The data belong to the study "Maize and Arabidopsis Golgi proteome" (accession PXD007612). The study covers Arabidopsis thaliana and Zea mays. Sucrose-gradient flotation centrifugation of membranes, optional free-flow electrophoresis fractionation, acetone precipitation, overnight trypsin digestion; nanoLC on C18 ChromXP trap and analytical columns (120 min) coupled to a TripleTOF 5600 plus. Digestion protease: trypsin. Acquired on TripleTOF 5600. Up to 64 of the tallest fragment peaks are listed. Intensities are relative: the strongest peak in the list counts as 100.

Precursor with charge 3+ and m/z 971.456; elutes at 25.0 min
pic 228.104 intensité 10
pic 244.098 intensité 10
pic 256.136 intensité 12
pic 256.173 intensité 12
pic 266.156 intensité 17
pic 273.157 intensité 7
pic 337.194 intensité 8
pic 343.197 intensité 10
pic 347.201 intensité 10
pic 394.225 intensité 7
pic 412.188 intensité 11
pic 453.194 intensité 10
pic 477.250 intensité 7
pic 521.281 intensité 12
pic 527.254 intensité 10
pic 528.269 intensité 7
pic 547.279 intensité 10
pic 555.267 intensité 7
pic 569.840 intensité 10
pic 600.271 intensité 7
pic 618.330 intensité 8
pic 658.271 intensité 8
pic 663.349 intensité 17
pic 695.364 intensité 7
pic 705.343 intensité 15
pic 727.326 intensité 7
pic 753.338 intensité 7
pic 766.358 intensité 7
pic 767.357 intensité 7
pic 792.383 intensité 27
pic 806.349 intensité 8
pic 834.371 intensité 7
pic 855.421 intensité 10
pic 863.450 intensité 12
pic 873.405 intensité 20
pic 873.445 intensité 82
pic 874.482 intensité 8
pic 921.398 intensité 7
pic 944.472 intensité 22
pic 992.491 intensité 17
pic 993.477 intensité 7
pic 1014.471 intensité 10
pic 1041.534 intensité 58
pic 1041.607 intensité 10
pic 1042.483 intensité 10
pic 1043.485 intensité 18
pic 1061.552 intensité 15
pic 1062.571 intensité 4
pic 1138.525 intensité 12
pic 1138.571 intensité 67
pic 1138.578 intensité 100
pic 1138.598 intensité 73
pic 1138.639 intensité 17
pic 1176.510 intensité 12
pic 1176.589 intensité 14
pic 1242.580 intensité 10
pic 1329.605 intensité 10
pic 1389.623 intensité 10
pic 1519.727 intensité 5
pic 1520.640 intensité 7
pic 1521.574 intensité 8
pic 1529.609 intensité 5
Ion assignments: int(PAS) = 256.14, b3 = 256.17, int(PPA) = 266.16, int(PAPA) = 337.19, b4 = 343.20, y3 = 347.20, y11²⁺ = 521.28, int(PASAAE) = 527.25, y5 = 547.28, b7 = 618.33, y7 = 705.34, b9 = 834.37, y9-H2O = 855.42, y9 = 873.45, y10 = 944.47, y11 = 1041.53, b11-H2O = 1043.49, b11 = 1061.55, b11+i = 1062.57, y12 = 1138.57, b12 = 1176.51
Peptide matches:
#1 AAISSSTDTARDPDQEEPPAPASAAEAEK [high, 90%]
Modified residues: none
Elemental formula: C119H190N34O51
Theoretical neutral mass: 2911.3319 Da
Matched intensity: 43%
Cleavages seen: 13 of 28
Species: Zea mays